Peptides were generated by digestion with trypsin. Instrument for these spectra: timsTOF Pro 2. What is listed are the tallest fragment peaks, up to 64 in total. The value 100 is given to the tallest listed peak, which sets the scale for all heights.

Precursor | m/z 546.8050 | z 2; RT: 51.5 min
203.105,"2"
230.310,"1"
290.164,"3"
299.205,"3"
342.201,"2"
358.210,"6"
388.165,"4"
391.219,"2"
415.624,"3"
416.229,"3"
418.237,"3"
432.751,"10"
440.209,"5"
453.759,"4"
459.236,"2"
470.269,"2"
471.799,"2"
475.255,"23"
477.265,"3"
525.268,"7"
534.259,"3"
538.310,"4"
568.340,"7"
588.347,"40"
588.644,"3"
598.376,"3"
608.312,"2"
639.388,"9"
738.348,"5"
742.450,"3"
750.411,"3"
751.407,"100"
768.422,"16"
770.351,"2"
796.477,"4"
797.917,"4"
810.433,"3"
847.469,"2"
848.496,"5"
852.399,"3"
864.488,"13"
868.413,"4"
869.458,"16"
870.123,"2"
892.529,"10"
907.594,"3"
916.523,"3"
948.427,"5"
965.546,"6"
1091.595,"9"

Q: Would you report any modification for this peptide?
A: No, nothing to report.

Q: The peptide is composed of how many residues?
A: The peptide has 9 residues.

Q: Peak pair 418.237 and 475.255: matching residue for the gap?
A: The residue mass of glycine (G) is 57.021, which matches the gap of 57.018.

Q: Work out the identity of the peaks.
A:
299.205 internal IGK
342.201 b(3)
418.237 y(3)
432.751 y(7)^2
475.255 y(4)
588.347 y(5)
751.407 y(6)
847.469 y(7)-NH3
864.488 y(7)

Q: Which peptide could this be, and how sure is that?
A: DLLYIGKDR
Certainty: 0.99

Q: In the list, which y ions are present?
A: y3, y4, y5, y6 and y7.

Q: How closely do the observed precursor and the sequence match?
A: Against the calculated m/z of 546.8060, the error is -1.9 ppm.